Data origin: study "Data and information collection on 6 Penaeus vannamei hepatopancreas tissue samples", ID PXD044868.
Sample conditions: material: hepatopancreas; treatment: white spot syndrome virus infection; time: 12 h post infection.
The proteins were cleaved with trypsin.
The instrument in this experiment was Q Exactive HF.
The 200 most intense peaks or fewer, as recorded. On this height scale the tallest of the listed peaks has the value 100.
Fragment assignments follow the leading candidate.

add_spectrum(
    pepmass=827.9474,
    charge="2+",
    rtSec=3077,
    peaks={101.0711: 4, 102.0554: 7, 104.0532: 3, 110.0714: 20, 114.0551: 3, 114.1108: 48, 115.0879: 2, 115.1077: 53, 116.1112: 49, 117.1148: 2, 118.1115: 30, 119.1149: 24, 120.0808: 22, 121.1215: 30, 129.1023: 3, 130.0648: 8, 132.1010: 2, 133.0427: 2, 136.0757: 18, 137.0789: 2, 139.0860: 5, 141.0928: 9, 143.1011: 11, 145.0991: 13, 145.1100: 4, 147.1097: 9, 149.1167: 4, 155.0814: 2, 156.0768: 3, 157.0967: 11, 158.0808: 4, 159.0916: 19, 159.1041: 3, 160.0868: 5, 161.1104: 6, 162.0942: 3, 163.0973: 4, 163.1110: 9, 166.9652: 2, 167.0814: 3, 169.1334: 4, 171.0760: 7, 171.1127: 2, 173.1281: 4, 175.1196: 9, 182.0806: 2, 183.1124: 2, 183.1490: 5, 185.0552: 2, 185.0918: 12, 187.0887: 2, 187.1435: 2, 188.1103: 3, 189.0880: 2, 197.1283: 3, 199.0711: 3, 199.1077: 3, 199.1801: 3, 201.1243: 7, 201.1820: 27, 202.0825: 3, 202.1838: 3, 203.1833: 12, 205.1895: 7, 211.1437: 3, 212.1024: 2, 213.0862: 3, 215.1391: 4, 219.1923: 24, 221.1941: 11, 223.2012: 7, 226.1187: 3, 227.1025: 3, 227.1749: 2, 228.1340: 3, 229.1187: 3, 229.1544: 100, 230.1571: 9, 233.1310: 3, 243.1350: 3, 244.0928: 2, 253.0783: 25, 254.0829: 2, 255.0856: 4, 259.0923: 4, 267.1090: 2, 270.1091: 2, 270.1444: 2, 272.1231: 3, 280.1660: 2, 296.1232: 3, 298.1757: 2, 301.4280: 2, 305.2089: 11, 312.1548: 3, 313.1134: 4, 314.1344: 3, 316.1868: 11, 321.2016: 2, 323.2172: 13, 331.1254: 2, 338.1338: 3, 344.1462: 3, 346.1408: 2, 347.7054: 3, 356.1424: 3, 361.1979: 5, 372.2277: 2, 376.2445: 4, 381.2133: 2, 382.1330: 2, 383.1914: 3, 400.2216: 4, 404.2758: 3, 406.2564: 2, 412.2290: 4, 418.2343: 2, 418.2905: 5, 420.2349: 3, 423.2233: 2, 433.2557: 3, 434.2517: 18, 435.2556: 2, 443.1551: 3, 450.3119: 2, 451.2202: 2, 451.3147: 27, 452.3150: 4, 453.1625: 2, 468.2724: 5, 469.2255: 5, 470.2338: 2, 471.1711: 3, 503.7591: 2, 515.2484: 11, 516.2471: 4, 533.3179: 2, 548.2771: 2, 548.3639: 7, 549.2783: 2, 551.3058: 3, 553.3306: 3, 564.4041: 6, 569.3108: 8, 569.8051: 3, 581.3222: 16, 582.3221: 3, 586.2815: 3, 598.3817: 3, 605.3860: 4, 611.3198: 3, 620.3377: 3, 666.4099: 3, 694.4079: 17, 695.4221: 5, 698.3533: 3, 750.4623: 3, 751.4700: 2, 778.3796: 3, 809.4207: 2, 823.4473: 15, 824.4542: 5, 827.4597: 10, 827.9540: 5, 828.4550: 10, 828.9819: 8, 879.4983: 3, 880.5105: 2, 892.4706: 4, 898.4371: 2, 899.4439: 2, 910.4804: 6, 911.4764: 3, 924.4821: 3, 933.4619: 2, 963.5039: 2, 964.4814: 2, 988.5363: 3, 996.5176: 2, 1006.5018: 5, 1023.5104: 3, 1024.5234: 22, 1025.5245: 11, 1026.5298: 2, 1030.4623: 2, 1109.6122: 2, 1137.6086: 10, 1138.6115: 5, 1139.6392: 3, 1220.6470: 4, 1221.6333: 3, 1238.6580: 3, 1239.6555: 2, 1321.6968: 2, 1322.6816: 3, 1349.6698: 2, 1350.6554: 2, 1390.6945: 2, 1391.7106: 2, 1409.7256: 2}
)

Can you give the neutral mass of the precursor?
Neutral mass: 1653.880 Da; formula: (m/z − 1.00728) × 2.

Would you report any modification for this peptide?
Yes, specifically an iTRAQ 8-plex tag on the N-terminus.

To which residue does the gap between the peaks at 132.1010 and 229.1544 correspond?
Difference 97.0534, in line with proline (P) (residue mass 97.0528).

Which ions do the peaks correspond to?
y1+ 132.10, y2+ 229.15, y3+ 316.19, y11+ 1221.63, b1+ 434.25, b2+ 581.32, b3+ 694.41, b4+ 823.45, b5+ 910.48, b6+ 1024.52, b7+ 1137.61, b8+ 1238.66, y2-H2O+ 211.14, y3-H2O+ 298.18, b5-H2O+ 892.47, b8-H2O+ 1220.65, b9-H2O+ 1321.70, b9-NH3+ 1322.68, a1+ 406.26, a2+ 553.33, a3+ 666.41, a7+ 1109.61, int(ESN-H2O) 313.11, int(ESN) 331.13, immonium E 102.06, reporter ion 114.11, reporter ion 115.11, reporter ion 116.11, reporter ion 117.11, reporter ion 118.11, reporter ion 119.11, reporter ion 121.12, y2+ isotope 230.16, b1+ isotope 435.26, b2+ isotope 582.32, b4+ isotope 824.45, b5+ isotope 911.48, b6+ isotope 1025.52, b6+ 2nd isotope 1026.53, b7+ isotope 1138.61, b8+ isotope 1239.66

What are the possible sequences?
(itraq8)-EFIESNLTTSPL - high

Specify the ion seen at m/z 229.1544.
The identity of the m/z 229.1544 peak is y2+: the last 2 residues (PL), charge 1+.

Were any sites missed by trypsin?
No, none.

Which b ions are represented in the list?
b1, b2, b3, b4, b5, b6, b7 and b8.